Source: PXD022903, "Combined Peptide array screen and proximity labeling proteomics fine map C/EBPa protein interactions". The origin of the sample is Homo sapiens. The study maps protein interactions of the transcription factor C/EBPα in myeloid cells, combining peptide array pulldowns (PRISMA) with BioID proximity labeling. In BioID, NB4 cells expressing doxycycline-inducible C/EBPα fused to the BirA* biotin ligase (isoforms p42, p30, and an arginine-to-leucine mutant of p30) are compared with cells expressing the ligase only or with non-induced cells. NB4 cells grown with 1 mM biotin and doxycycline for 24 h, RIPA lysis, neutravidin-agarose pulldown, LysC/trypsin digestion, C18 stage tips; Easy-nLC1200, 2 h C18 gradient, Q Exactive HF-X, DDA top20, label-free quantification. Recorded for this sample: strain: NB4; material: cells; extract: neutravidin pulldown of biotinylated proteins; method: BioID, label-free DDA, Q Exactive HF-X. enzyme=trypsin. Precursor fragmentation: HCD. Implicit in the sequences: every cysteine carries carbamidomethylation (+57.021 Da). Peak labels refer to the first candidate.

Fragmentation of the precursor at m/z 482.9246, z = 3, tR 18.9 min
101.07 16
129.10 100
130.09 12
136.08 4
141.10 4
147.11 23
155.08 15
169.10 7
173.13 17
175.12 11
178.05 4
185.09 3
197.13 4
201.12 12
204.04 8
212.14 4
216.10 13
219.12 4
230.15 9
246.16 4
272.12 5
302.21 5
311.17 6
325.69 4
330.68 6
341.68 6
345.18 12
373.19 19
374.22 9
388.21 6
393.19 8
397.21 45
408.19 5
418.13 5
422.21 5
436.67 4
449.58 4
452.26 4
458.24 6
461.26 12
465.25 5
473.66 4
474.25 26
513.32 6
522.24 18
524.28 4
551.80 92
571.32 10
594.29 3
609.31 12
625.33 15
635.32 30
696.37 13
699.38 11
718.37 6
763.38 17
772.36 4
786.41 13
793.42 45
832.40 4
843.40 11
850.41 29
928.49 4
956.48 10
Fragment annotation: 147.11: y1+ +K, 551.80: y9++, 609.31: y10++ +D, 230.15: b2+ +TK, 345.18: b3+ +D, 594.29: b10++, 129.10: y1-H2O+, 130.09: y1-NH3+, 212.14: b2-H2O+, 772.36: PPRYEE internal, 136.08: immonium Y
Sequences that fit:
1) TKDPPRYEEAIK	90%
PTMs: none | Molecular formula: C64H103N17O21 | Theoretical neutral mass: 1445.7514 Da | Precursor mass error: +0.4 ppm | Matched intensity: 33% | Bond coverage: 4 of 11 | Source protein: Myocardin-related transcription factor B (MRTFB, Q9ULH7) | Species: Homo sapiens | Stretches of unproven order: T1-K2, P4-A10